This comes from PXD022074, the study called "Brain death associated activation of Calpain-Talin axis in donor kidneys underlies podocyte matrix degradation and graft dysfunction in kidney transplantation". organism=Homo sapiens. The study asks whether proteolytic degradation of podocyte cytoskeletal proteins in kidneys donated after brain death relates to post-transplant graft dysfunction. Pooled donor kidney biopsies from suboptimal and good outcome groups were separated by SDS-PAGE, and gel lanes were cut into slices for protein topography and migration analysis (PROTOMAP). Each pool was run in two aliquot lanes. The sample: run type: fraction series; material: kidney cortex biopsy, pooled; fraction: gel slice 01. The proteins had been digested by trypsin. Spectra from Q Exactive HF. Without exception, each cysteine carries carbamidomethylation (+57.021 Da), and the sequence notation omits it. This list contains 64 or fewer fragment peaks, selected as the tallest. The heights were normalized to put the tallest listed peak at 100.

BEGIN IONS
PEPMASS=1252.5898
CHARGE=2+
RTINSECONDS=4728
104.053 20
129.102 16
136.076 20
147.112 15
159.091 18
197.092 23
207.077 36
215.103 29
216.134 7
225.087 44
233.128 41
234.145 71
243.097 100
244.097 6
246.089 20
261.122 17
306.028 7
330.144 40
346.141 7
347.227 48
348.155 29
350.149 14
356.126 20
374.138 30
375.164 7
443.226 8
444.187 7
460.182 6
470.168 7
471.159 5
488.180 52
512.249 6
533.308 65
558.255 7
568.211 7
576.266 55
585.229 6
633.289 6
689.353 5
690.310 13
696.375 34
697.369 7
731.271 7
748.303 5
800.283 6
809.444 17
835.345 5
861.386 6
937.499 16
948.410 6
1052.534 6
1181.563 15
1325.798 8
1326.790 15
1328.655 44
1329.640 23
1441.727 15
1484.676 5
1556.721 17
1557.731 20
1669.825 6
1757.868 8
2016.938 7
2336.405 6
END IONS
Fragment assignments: b_2 (243.097), y_2 (234.145), y_4 (533.308), int PYSLD (576.266), b_4 (488.180), y_3 (347.227), b_2-H2O (225.087), y_10 (1328.655), int PY-CO (233.128), int PYS-H2O (330.144), y_5 (696.375), b_3 (374.138), int PYS (348.155), a_2 (215.103), Imm-M (104.053), Imm-Y (136.076), b_3-H2O (356.126), int MN (246.089), Imm-W (159.091), int PY (261.122), y_6 (809.444), y_1-H2O (129.102), y_7 (937.499), y_9 (1181.563), y_1 (147.112), y_11 (1441.727), int YW (350.149), b_6-NH3 (731.271), y_2-H2O (216.134), int NPY (375.164), b_4-H2O (470.168), b_5-NH3 (568.211), a_3 (346.141), y_8 (1052.534), b_5 (585.229), y_13 (1669.825), b_8 (948.410), a_4 (460.182), b_7 (835.345), int PYSLDI (689.353), b_6 (748.303), b_4-NH3 (471.159)
Rank 1: (+42.01)-EAMNPYSLDIFEDQLYWISK [fair, 75%]
Measured neutral mass: 2503.165 Da